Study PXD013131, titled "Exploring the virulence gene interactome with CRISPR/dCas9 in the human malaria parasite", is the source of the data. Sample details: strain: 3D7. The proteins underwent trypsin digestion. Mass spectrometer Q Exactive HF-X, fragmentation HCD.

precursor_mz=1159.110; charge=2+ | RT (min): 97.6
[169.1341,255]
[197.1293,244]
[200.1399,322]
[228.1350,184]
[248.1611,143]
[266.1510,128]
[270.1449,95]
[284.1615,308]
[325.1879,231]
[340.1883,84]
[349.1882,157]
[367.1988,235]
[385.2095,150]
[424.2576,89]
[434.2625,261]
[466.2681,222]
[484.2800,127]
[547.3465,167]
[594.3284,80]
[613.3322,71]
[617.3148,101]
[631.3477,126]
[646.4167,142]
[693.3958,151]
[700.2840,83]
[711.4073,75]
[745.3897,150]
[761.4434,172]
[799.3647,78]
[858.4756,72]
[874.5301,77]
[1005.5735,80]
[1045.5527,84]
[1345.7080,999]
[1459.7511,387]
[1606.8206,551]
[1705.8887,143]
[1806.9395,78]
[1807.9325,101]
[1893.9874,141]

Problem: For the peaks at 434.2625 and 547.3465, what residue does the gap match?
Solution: For a gap of 113.0840, the match is leucine or isoleucine (L/I), with residue mass 113.0841.

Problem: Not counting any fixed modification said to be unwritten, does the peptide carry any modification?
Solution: No modifications to list.

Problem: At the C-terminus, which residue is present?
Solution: That is lysine (K).

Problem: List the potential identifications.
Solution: NLPVSTVFNPNEMIDVISVTK
Reliability: 0.99

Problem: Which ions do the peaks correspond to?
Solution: 169.1341 = internal PV-CO, 197.1293 = internal PV, 200.1399 = a2, 228.1350 = b2, 248.1611 = y2, 266.1510 = internal PVS-H2O, 284.1615 = internal PVS, 325.1879 = b3, 385.2095 = internal PVST, 424.2576 = b4, 434.2625 = y4, 484.2800 = internal PVSTV, 547.3465 = y5, 594.3284 = b6-H2O, 631.3477 = internal PVSTVF, 646.4167 = y6, 693.3958 = b7-H2O, 711.4073 = b7, 761.4434 = y7, 858.4756 = b8, 874.5301 = y8, 1005.5735 = y9, 1045.5527 = y19^2+, 1345.7080 = y12, 1459.7511 = y13, 1606.8206 = y14, 1705.8887 = y15, 1806.9395 = y16, 1807.9325 = y16 isotope

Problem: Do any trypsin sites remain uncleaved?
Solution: None were missed.